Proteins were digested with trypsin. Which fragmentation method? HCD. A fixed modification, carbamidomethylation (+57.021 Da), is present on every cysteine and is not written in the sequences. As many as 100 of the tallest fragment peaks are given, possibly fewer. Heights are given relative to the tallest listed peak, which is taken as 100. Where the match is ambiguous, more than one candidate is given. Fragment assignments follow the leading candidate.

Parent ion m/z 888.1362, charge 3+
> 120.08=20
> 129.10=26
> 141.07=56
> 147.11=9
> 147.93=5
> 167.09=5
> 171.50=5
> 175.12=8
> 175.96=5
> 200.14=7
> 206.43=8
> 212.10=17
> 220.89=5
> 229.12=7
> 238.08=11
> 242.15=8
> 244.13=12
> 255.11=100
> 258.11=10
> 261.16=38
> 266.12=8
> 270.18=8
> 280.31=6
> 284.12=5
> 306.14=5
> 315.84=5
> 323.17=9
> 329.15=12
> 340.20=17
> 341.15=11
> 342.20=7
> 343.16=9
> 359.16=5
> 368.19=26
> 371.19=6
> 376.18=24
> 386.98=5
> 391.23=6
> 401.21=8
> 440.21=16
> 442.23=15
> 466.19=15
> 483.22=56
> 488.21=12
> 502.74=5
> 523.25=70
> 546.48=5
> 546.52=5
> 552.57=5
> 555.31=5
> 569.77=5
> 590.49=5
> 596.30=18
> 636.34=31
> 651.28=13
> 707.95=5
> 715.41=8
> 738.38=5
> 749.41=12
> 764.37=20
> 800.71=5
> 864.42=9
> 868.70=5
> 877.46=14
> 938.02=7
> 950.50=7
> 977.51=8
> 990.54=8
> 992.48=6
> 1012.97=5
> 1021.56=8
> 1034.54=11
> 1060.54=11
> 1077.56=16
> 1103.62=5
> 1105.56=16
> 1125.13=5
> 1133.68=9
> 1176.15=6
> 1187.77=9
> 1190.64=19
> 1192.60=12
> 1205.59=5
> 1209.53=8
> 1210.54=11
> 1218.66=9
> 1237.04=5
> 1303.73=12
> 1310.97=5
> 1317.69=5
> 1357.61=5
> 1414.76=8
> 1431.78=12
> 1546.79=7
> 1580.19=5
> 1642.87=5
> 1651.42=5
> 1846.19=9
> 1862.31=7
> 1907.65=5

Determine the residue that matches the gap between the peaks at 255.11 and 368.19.
gap=113.08; residue=leucine or isoleucine (L/I); residue mass=113.08

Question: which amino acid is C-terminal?
Lysine [K].

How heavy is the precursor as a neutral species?
The neutral mass is 2661.387 Da, from (m/z − 1.00728) × 3.

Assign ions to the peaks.
147.11 y1; 261.16 y2; 376.18 y3; 523.25 y4; 636.34 y5; 749.41 y6; 1077.56 y9; 1190.64 y10; 1303.73 y11; 1431.78 y12; 977.51 y16++; 141.07 b1; 255.11 b2; 368.19 b3; 483.22 b4; 596.30 b5; 129.10 y1-H2O; 244.13 y2-NH3; 359.16 y3-NH3; 1060.54 y9-NH3; 1414.76 y12-NH3; 238.08 b2-NH3; 466.19 b4-NH3; 340.20 a3; 229.12 internal LD; 242.15 internal QL; 258.11 internal EQ; 266.12 internal QH; 329.15 internal QEA; 342.20 internal LDL; 343.16 internal NLD; 371.19 internal LEQ; 442.23 internal IQEA; 120.08 imm. F

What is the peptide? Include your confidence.
(carb)-PNLDLLEQQHQLIQEALIFDNK (prob. 99%)

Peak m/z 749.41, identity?
m/z 749.41 is due to y6, that is, the last 6 residues (LIFDNK), charge 1+.